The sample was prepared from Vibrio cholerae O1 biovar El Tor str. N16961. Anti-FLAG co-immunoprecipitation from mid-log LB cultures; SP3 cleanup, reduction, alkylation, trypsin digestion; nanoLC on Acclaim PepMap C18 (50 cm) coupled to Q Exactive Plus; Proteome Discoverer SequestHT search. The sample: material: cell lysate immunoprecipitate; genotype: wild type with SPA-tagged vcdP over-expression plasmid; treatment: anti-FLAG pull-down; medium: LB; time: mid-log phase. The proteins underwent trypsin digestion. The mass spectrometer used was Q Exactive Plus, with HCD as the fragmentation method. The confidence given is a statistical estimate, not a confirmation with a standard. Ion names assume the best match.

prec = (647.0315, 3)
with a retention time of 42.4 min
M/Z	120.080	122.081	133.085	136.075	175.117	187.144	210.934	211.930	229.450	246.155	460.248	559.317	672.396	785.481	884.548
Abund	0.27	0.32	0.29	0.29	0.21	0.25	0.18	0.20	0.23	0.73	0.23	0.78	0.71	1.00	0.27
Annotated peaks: 175.12 [y1]; 187.14 [a2]; 246.16 [y2]; 460.25 [y4]; 559.32 [y5]; 672.40 [y6]; 785.48 [y7]; 884.55 [y8]
Hits:
#1 TLQAIEDANVVLLVVDAR, 90%
Modified residues: none; Molecular formula: C85H147N23O28; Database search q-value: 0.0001; Protein: GTPase Der (der, Q9KTW7); Species: Vibrio cholerae; Residues whose order the peaks leave open: T1-V10, V15-D16